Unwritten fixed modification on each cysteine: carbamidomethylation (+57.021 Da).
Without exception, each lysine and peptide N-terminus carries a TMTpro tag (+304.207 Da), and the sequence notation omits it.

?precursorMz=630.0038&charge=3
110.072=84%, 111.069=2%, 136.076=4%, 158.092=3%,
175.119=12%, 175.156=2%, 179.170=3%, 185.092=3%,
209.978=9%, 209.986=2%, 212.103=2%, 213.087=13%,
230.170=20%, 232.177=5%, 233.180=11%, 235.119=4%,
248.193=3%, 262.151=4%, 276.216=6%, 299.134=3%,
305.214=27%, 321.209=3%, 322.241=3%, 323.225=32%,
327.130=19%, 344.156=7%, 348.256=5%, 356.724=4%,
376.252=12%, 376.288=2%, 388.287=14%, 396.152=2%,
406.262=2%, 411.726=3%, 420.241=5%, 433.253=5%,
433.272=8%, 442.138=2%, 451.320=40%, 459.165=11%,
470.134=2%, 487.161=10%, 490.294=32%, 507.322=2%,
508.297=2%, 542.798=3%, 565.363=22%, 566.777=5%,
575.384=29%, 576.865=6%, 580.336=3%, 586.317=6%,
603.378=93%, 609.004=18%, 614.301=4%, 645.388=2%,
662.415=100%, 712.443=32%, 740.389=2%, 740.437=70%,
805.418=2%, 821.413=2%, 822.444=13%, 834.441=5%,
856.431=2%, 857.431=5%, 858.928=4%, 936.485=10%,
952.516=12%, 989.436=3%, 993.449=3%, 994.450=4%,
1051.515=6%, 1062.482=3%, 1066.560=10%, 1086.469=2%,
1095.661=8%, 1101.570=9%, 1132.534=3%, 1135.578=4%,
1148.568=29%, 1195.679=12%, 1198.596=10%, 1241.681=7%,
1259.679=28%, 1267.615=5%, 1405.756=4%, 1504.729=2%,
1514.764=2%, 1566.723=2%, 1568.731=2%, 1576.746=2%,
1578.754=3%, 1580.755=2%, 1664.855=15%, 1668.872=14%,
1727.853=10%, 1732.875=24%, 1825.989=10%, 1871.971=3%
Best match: AGGLHPDNCPNK (99%)
Mods: only the fixed ones
Calculated monoisotopic mass: 1886.9918 Da
Mass error: -1.2 ppm
Cleavages seen: 11 of 11
Protein: NAD(P)H oxidoreductase RTN4IP1, mitochondrial (RTN4IP1, A0A9F2NHS3)
Residues: 200-211
Organism: Python bivittatus
Termini: one end was not made by the enzyme
Order not fixed by the main ion series: none
Explained peaks:
* 451.320 = y1+
* 565.363 = y2+
* 662.415 = y3+
* 822.444 = y4+
* 411.726 = y4++
* 936.485 = y5+
* 1051.515 = y6+
* 1148.568 = y7+
* 376.252 = b1+
* 433.272 = b2+
* 490.294 = b3+
* 603.378 = b4+
* 740.437 = b5+
* 952.516 = b7+
* 1066.560 = b8+
* 645.388 = y3-NH3+
* 805.418 = y4-NH3+
* 1267.615 = y8-H2O+
* 348.256 = a1+
* 575.384 = a4+
* 712.443 = a5+
* 185.092 = internal-PD-CO
* 212.103 = internal-PN
* 213.087 = internal-PD
* 235.119 = internal-HP
* 327.130 = internal-PDN
* 487.161 = internal-PDNC
* 110.072 = Imm-H
* 305.214 = whole tag

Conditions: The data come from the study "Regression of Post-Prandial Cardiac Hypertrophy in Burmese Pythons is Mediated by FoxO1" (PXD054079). The sample was prepared from Python bivittatus. Digestion enzyme: trypsin. Acquired on Q Exactive HF-X. Processing: isotope clusters collapsed and converted to charge 1; other peaks left as measured.